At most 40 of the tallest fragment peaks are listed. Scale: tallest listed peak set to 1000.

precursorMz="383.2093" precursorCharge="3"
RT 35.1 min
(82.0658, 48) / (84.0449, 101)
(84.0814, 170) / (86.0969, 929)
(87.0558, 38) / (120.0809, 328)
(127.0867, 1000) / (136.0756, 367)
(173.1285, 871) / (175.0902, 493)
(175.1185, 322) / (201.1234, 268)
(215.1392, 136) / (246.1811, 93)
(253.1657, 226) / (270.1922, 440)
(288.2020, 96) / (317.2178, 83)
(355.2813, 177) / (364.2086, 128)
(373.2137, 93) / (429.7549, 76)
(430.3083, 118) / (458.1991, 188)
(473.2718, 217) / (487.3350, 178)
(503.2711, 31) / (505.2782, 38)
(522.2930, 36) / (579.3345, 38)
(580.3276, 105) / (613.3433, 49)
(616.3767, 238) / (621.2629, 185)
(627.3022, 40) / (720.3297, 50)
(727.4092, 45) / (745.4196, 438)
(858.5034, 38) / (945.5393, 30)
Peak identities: 84.0449 imm. E-H2O, 84.0814 imm. K-NH3, 86.0969 imm. L/I, 175.0902 a2, 175.1185 y1, 270.1922 y2-H2O, 288.2020 y2, 364.2086 y6-H2O++, 373.2137 y6++, 429.7549 y7++, 473.2718 y8++, 487.3350 y4, 616.3767 y5, 727.4092 y6-H2O, 745.4196 y6, 858.5034 y7, 945.5393 y8
Peptide matches:
#1 AMSLEEAKIR [99%]
Mods: none; Formula: C48H86N14O16S; Intensity explained: 47%; Cleavages seen: 7 of 9; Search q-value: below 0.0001

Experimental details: Sampled organism(s): Mus musculus. Sample details: material: nuclear extract; extract: GFP-trap immunoprecipitate. Enzyme: trypsin. Fragmentation was carried out by HCD, with Q Exactive HF-X as the instrument.